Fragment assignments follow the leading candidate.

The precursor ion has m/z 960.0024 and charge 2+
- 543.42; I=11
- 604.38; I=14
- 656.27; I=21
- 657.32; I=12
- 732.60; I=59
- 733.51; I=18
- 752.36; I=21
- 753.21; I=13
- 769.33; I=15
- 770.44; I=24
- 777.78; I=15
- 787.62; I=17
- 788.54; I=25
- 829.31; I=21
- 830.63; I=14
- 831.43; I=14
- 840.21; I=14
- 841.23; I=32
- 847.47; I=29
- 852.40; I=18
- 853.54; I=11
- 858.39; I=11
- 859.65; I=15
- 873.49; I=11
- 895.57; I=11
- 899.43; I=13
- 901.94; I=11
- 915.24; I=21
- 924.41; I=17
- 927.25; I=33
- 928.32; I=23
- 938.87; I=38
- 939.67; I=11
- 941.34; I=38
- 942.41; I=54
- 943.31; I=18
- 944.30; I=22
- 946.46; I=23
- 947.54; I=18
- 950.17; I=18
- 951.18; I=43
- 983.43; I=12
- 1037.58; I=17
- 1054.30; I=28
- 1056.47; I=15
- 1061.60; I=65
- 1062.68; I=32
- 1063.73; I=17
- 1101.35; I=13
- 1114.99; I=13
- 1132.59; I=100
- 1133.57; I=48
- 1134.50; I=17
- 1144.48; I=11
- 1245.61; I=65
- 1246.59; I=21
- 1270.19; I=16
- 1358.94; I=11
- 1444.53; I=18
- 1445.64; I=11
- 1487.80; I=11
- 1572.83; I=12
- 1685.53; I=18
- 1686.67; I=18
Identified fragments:
y6: 604.38
y7: 732.60
y8: 847.47
y10: 1061.60
y11: 1132.59
y12: 1245.61
y13: 1358.94
y14: 1487.80
b8: 858.39
b15: 1572.83
b6-H2O: 656.27
b7-H2O: 769.33
b7-NH3: 770.44
b9-NH3: 942.41
precursor-H2O(2+): 951.18
y7 iso1: 733.51
b9-NH3 iso1: 943.31
y10 iso1: 1062.68
y11 iso1: 1133.57
y12 iso1: 1246.59
Candidates, best first: {"TNESELLATIDKEGALSK": "99%"}
Modified residues: none
Chemical formula: C81H139N21O32
Error: +0.4 ppm
Cleavages seen: 9 of 17
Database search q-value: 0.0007
Source protein: ATP synthase subunit alpha (LEL_02082, A0A168L0H4)
Residues: 515-532
Precursor neutral mass: 1917.990 Da
Residues the ladder does not order: T1-S4, T9-I10, E13-A15, L16-K18

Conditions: Microbial isolates from water of two industrial radionuclide storage pools were cultured and identified by tandem mass spectrometry proteotyping (phylopeptidomics). Each isolate proteome was analysed to determine its taxonomy, with no experimental comparison between conditions. Enzyme: trypsin. Measurements were performed with LTQ Orbitrap as the instrument. Expect fragment mass errors of up to 0.5 m/z.